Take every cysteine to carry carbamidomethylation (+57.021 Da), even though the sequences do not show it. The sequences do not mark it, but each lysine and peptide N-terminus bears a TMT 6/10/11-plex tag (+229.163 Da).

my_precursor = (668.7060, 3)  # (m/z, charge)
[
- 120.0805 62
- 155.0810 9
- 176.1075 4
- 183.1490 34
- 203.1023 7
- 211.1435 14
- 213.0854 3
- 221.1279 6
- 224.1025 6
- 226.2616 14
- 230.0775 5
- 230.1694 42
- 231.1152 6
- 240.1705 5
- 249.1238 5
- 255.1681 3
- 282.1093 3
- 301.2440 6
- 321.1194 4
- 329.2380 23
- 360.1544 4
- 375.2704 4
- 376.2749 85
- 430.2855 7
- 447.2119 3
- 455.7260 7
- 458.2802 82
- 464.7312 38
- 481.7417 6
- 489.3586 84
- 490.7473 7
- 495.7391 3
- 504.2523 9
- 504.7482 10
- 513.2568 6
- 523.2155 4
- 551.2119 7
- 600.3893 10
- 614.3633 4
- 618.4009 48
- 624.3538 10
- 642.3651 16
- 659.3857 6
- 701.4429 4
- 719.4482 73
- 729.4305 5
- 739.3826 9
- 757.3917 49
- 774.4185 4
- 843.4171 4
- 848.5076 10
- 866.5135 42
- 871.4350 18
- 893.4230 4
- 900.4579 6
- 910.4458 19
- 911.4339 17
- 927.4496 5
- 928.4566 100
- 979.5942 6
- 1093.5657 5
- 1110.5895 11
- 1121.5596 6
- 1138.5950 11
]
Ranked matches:
1. VEPSDNGPLFTELK | secure
Modified residues: only the fixed ones; Formula: C85[13C]8H148N18[15N]2O28; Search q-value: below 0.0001; Precursor neutral mass: 2003.096 Da
Peak labels: [(120.0805, "imm(F)"), (155.0810, "internal GP"), (183.1490, "internal PL-CO"), (211.1435, "internal PL"), (221.1279, "internal FT-CO"), (230.0775, "internal DN"), (230.1694, "intact tag"), (249.1238, "internal FT"), (301.2440, "a1"), (329.2380, "b1"), (376.2749, "y1"), (430.2855, "a2"), (458.2802, "b2"), (489.3586, "y2"), (600.3893, "y3-H2O"), (618.4009, "y3"), (642.3651, "b4"), (701.4429, "y4-H2O"), (719.4482, "y4"), (739.3826, "b5-H2O"), (757.3917, "b5"), (848.5076, "y5-H2O"), (866.5135, "y5"), (871.4350, "b6"), (900.4579, "a7"), (910.4458, "b7-H2O"), (911.4339, "b7-NH3"), (928.4566, "b7"), (979.5942, "y6"), (1110.5895, "a9"), (1121.5596, "b9-NH3"), (1138.5950, "b9")]

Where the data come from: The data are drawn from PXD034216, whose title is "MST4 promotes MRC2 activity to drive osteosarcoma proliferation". The sample was prepared from Homo sapiens. Sample details: strain: SaOS-2; material: osteosarcoma cells; tmt mix: MST4 overexpression and empty vector control, three replicates each. Protease for the digest: trypsin. Note that the data were acquired on Orbitrap Fusion with HCD fragmentation.